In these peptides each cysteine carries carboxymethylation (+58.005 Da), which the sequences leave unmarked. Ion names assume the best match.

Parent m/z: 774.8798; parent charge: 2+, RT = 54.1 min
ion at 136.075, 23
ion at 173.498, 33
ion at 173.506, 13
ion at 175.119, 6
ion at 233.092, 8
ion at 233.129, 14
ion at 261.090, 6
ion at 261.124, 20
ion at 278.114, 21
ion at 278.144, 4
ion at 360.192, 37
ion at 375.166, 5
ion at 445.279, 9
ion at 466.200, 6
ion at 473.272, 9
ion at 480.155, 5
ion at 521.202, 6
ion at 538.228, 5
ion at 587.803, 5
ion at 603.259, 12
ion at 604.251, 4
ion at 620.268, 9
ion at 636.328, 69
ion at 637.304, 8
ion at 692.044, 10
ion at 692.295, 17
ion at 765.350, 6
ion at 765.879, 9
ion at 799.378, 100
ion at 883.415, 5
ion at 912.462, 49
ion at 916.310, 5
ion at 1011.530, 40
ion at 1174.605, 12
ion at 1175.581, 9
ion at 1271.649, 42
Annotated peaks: 466.20 = y4, 603.26 = y5 +H, 799.38 = y7 +PV, 912.46 = y8 +L, 1011.53 = y9 +V, 1174.61 = y10 +Y, 587.80 = y10^2, 1271.65 = y11 +P, 636.33 = y11^2, 278.11 = b2 +YN, 375.17 = b3 +P, 538.23 = b4 +Y, 637.30 = b5 +V, 261.09 = b2-17, 521.20 = b4-17, 620.27 = b5-17, 765.88 = p-18^2, 233.13 = int. PY-28, 261.12 = int. PY, 360.19 = int. PYV, 136.08 = imm(Y)
What it could be:
* YNPYVLPVHCTGK (99%)
Monoisotopic mass: 1547.7442 Da
Error: +0.5 ppm
Share of listed intensity explained: 78%
Backbone bonds with an ion: 7 of 12
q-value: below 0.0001
Precursor neutral mass: 1547.745 Da

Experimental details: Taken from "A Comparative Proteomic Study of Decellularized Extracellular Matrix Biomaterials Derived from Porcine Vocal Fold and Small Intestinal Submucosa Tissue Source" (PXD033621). Sample organism: Sus scrofa. The sample: material: vocal fold; treatment: decellularized. The protease here was trypsin. Acquired on Orbitrap Fusion.